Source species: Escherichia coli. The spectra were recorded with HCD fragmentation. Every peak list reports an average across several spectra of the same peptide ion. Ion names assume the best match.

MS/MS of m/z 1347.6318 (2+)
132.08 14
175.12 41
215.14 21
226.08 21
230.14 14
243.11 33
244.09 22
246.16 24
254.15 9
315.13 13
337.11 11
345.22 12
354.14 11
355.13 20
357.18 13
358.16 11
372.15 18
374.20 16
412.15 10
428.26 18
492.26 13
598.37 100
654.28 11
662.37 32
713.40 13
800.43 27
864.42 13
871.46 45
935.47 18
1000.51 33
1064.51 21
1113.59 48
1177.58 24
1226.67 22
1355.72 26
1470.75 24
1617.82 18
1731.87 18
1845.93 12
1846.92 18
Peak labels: 175.12 -> y1; 215.14 -> a2; 246.16 -> y2; 315.13 -> internal QEG; 345.22 -> y3; 358.16 -> b3; 428.26 -> y4-CH4SO; 492.26 -> y4; 598.37 -> y6-CH4SO; 662.37 -> y6; 713.40 -> y7-CH4SO; 800.43 -> y8-CH4SO; 864.42 -> y8; 871.46 -> y9-CH4SO; 935.47 -> y9; 1000.51 -> y10-CH4SO; 1064.51 -> y10; 1113.59 -> y11-CH4SO; 1177.58 -> y11; 1226.67 -> y12-CH4SO; 1355.72 -> y13-CH4SO; 1470.75 -> y14-CH4SO; 1617.82 -> y15-CH4SO; 1731.87 -> y16-CH4SO
Peptide: IEN[Deamidated]QEGLNNFDEILEASDGIM[Oxidation]VAR [50%]; alternatively IENQEGLN[Deamidated]NFDEILEASDGIM[Oxidation]VAR [20%]; alternatively IENQEGLNN[Deamidated]FDEILEASDGIM[Oxidation]VAR [15%]
These differ only in where the modification sits.
Protein: Pyruvate kinase I (pykF, P0AD61)
Location: 221-244